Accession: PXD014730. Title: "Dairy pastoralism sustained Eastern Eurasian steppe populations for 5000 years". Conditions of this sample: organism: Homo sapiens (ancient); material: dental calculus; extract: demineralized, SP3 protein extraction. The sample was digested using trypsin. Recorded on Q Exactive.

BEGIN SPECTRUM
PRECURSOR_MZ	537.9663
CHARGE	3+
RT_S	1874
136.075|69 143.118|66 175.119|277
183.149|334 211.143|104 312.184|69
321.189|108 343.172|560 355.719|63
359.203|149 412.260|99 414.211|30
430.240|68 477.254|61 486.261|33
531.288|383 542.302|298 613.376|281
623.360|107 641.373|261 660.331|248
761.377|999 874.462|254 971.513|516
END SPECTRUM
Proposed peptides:
1. RADAKVPLTETAPSR (prob. 0.99)
Mods: none
Elemental formula: C68H118N22O23
Theoretical neutral mass: 1610.8740 Da
Mass error: +1.9 ppm
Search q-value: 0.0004
Explained peaks: y1 = 175.119; y3 = 359.203; y4 = 430.240; y5 = 531.288; y6 = 660.331; y7 = 761.377; y8 = 874.462; y9 = 971.513; y9(2+) = 486.261; b3 = 343.172; b4 = 414.211; b5 = 542.302; b6 = 641.373; b6(2+) = 321.189; y9-H2O(2+) = 477.254; b6-H2O = 623.360; b6-H2O(2+) = 312.184; a6 = 613.376; int PL-CO = 183.149; int PL = 211.143